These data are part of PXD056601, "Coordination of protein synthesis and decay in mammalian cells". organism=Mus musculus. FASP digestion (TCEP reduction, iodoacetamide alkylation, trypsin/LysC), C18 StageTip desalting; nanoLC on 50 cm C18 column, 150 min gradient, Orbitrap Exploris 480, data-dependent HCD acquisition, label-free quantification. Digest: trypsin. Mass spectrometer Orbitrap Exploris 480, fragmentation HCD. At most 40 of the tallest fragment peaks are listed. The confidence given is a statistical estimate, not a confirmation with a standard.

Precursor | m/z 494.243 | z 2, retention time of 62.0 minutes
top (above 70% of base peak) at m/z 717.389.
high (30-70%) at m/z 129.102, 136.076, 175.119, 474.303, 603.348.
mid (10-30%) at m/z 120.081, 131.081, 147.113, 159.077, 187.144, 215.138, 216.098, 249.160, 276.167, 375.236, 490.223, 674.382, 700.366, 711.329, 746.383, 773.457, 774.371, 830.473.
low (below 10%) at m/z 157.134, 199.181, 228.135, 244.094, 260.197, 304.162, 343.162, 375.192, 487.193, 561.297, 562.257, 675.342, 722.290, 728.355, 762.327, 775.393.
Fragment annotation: F immonium = 120.08, y1-H2O = 129.10, Y immonium = 136.08, y1 = 147.11, a2 = 249.16, y7 = 711.33
Top hit: YLASGSFDK
Match confidence: 90%
PTMs: none
Calculated monoisotopic mass: 986.4709 Da
Neutral mass: 986.471 Da
Residues whose order the peaks leave open: Y1-L2, A3-D8
Apparently also in the isolation window: SAINEVVTR, charge 2, m/z 494.78; its peaks: b2 = 159.08, y1 = 175.12, y2 = 276.17, y3 = 375.24, y4 = 474.30, y5 = 603.35, y6 = 717.39, y7 = 830.47